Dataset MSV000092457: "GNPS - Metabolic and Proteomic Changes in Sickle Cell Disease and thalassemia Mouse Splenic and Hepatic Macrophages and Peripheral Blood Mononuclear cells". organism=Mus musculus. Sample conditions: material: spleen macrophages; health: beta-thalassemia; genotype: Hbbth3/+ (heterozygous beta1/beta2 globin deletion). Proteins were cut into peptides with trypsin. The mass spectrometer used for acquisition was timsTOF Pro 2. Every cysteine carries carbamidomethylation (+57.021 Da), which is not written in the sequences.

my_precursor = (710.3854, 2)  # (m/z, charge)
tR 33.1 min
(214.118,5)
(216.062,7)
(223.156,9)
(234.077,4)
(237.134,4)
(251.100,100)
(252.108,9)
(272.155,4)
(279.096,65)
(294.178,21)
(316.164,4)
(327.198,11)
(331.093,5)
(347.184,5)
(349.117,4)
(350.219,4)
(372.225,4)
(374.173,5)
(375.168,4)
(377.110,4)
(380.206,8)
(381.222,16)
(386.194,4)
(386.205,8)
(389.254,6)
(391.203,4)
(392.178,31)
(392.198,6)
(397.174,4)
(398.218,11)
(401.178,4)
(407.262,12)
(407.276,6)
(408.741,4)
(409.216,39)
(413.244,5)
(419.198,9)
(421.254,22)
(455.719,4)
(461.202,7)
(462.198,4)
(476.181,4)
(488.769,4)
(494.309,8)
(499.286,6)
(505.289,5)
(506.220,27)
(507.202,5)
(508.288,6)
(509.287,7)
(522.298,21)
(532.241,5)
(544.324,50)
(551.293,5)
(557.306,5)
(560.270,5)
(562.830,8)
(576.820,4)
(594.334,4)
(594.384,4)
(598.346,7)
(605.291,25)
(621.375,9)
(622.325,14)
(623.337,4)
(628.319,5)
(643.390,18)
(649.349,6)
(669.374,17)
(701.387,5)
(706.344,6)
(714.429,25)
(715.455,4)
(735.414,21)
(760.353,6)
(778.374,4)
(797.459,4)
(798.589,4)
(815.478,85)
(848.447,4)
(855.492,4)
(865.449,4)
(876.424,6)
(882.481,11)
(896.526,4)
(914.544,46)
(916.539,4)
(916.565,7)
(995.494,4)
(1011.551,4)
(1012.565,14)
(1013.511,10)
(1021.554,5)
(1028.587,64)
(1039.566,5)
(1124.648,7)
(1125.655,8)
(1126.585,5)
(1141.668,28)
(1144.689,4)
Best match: DYLNVTAVHLFK
Confidence: near certain, 99%
Modified residues: none | Chemical formula: C67H102N16O18 | Monoisotopic mass: 1418.7558 Da | Intensity explained: 65% | Cleavages seen: 9 of 11 | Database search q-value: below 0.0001 | Organism: Mus musculus | Order taken from the database: D1-Y2, F11-K12
Ion assignments:
  214.118 int NV
  237.134 int VH
  251.100 a2
  279.096 b2
  294.178 y2
  350.219 int VHL
  374.173 b3-H2O
  386.205 int NVTA
  389.254 y3-H2O
  392.178 b3
  398.218 int HLF
  407.262 y3
  409.216 int TAVH
  421.254 int AVHL
  506.220 b4
  544.324 y4
  562.830 y10-NH3++
  605.291 b5
  628.319 b11-H2O++
  643.390 y5
  701.387 precursor-H2O++
  706.344 b6
  714.429 y6
  760.353 b7-NH3
  797.459 y7-H2O
  815.478 y7
  896.526 y8-H2O
  914.544 y8
  995.494 b9-H2O
  1011.551 y9-NH3
  1013.511 b9
  1028.587 y9
  1124.648 y10-NH3
  1125.655 y10-NH3 13C
  1126.585 b10
  1141.668 y10